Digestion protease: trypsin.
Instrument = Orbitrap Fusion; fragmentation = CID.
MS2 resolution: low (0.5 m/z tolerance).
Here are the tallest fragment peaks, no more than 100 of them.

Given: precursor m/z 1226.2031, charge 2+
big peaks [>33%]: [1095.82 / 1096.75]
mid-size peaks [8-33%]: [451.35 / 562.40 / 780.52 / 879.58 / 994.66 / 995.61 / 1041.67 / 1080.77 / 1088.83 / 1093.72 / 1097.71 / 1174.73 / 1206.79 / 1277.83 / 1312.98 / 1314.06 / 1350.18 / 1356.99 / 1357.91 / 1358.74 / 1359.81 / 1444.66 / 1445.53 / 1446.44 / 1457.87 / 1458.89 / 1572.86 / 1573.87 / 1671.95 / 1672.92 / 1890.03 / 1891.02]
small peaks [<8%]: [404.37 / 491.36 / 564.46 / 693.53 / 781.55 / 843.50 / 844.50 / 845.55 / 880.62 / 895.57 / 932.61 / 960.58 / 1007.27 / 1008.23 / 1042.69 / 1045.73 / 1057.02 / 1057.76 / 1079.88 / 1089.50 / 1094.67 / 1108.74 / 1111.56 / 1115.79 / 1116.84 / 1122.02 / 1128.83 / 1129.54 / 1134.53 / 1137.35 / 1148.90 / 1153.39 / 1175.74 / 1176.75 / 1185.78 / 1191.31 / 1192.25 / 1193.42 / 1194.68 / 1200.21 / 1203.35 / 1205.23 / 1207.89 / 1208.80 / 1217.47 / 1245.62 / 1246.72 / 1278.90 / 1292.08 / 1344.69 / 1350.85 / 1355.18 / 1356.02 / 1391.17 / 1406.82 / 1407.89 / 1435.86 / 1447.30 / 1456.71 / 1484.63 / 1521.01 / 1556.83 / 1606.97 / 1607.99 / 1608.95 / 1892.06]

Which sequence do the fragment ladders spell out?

The precursor sits at m/z 1226.2031 with charge 2+, so the neutral mass is 2450.392 Da.

y ions, from the C-terminus, starting at water plus a proton (19.018):
y1 451.35: +432.33 = K(+304.21)
y2 564.46: +113.11 = L/I
y3 693.53: +129.07 = E
y4 780.52: +86.99 = S
y5 879.58: +99.06 = V
y6 994.66: +115.08 = D
y7 1093.72: +99.06 = V
y8 1206.79: +113.07 = L/I
y9 1277.83: +71.04 = A
y10 1406.82: +128.99 = E
y12 1606.97: +200.15 = possibly A + E, or L/I + S, or T + V
y? 1890.03: +283.06 = possibly P + W
From the final y ion to the whole peptide (MH+): 561.37 = possibly A + W, or C(+57.02) + P, or E + Q, or R + T, after taking off the terminal +304.21

Start at 1.007 (a proton) and follow the b series from the N-terminus:
b1 404.37: +403.36 = V with the terminal +304.21
b2 491.36: +86.99 = S
b3 562.40: +71.04 = A
b? 845.55: +283.15 = possibly P + W
b? 932.61: +87.06 = S
b? 1045.73: +113.12 = L/I
b? 1174.73: +129.00 = E
b? 1245.62: +70.89 = A
b? 1457.87: +212.25 = possibly D + P, or L/I + V
b? 1572.86: +114.99 = D
b? 1671.95: +99.09 = V

From these steps alone: [TMTpro]-VSA<gap 283.15>SLEALVDVSELK[TMTpro]. L = Leu or Ile.

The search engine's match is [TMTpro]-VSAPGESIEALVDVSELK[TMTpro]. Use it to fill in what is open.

PGE weighs 283.117, for the gap of 283.15.
Calculated mass 2450.377 Da; observed 2450.392 Da.

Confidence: 0.99
Peaks accounted for: {"b1": 404.37, "y1": 451.35, "b2": 491.36, "b3": 562.40, "y2": 564.46, "y3": 693.53, "y4": 780.52, "y4 isotope": 781.55, "b6": 845.55, "y5": 879.58, "y5 isotope": 880.62, "b7": 932.61, "y6": 994.66, "y6 isotope": 995.61, "b8": 1045.73, "y7": 1093.72, "y7 isotope": 1094.67, "b9": 1174.73, "b9 isotope": 1175.74, "y8": 1206.79, "y8 isotope": 1207.89, "b10": 1245.62, "b10 isotope": 1246.72, "y9": 1277.83, "y9 isotope": 1278.90, "y10": 1406.82, "y10 isotope": 1407.89, "b12": 1457.87, "b12 isotope": 1458.89, "b13": 1572.86, "b13 isotope": 1573.87, "y12": 1606.97, "y12 isotope": 1607.99, "b14": 1671.95, "b14 isotope": 1672.92, "y15": 1890.03}